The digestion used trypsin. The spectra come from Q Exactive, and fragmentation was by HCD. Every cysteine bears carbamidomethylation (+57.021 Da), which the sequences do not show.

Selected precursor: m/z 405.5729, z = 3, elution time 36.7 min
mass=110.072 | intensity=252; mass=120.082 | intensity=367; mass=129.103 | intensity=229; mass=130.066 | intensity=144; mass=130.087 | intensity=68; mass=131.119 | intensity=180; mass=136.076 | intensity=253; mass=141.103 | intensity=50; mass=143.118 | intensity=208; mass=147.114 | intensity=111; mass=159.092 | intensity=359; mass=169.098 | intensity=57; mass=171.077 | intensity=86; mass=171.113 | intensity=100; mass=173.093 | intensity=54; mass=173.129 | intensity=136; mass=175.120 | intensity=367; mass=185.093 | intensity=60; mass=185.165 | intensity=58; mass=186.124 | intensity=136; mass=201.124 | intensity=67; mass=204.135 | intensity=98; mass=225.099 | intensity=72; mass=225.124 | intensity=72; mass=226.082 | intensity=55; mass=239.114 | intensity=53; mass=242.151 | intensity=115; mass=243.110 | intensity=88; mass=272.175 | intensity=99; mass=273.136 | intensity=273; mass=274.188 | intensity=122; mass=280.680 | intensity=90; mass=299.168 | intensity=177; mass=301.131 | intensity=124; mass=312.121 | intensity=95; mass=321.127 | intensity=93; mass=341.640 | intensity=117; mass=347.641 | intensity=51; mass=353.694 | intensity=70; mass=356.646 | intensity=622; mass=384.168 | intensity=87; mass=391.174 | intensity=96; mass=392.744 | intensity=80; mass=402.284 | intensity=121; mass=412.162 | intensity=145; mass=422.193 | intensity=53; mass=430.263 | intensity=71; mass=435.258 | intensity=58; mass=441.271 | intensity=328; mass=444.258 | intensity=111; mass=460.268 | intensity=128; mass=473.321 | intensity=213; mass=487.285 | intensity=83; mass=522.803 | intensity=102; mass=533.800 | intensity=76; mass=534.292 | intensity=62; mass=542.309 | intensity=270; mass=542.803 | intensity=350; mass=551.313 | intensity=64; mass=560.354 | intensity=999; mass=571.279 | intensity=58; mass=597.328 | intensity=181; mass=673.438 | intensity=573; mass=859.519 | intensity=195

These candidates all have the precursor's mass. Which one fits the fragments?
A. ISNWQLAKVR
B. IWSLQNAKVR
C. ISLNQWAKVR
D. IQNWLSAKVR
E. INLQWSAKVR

Final answer: D, IQNWLSAKVR. Matched b and y ion counts: 6 for A, 5 for B, 6 for C, 12 for D and 7 for E.

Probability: 99%
Identified fragments: y1 175.120, y2 274.188, y3 402.284, y4 473.321, y5 560.354, y5^2+ 280.680, y6 673.438, y7 859.519, y7^2+ 430.263, y8^2+ 487.285, y9^2+ 551.313, b2 242.151, y9-18^2+ 542.309, y9-17^2+ 542.803, b2-17 225.124, immonium W 159.092